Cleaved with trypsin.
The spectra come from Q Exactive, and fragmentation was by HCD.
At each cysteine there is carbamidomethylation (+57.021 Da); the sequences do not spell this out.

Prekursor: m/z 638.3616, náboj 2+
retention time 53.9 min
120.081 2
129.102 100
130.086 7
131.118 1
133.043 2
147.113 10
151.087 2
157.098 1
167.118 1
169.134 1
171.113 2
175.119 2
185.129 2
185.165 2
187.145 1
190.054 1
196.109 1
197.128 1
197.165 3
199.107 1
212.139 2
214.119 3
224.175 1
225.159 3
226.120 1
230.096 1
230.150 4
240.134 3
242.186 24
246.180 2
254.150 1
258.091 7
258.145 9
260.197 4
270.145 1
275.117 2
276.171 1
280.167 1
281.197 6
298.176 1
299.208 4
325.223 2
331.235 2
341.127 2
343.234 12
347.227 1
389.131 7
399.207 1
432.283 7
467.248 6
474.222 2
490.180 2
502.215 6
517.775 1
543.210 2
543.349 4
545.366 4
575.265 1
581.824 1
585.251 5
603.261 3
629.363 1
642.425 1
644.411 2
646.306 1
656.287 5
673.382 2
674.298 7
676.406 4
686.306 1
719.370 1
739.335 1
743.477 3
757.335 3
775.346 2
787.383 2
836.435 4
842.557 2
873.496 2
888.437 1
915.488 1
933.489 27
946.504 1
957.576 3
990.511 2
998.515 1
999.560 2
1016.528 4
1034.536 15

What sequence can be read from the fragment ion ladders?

Precursor (2+) at m/z 638.3616: neutral mass 1274.709 Da.

y ladder (C-terminus first), start = water + proton (19.018):
y1 147.113: +128.095 = K
y2 260.197: +113.084 = L/I
y3 331.235: +71.038 = A
y4 432.283: +101.048 = T
y5 545.366: +113.083 = L/I
y6 676.406: +131.040 = M
y7 836.435: +160.029 = C(+57.02)
y8 933.489: +97.054 = P
y9 1034.536: +101.047 = T
Mass difference, last y ion to MH+: 241.18 = a gap that may be K + L/I (this step gives no order)

From a start of one proton (1.007), the b ions read from the N-terminal end:
b2 242.186: +241.179 = a gap that may be K + L/I (this step gives no order)
b3 343.234: +101.048 = T
b 1016.528: +673.294 = a gap (residues unknown)
Final b -> MH+ less water: 241.18 = a gap that may be K + L/I (this step gives no order)

What the steps support is [241.179 Da]TPCMLTALK; they leave the rest open. L is written for L/I.

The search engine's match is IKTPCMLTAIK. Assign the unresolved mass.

241.179: IK, 241.179 by calculation
The whole peptide comes to 1274.709 Da, against 1274.709 measured.

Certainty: confident
Peak identities: 147.113 is y1 | 260.197 is y2 | 331.235 is y3 | 432.283 is y4 | 545.366 is y5 | 676.406 is y6 | 836.435 is y7 | 933.489 is y8 | 467.248 is y8 2+ | 1034.536 is y9 | 517.775 is y9 2+ | 581.824 is y10 2+ | 242.186 is b2 | 343.234 is b3 | 1016.528 is b9 | 129.102 is y1-H2O | 130.086 is y1-NH3 | 224.175 is b2-H2O | 225.159 is b2-NH3 | 325.223 is b3-H2O | 998.515 is b9-H2O | 389.131 is int PCM | 490.180 is int TPCM | 502.215 is int PCML | 603.261 is int PCMLT | 674.298 is int PCMLTA | 133.043 is imm(C(cam))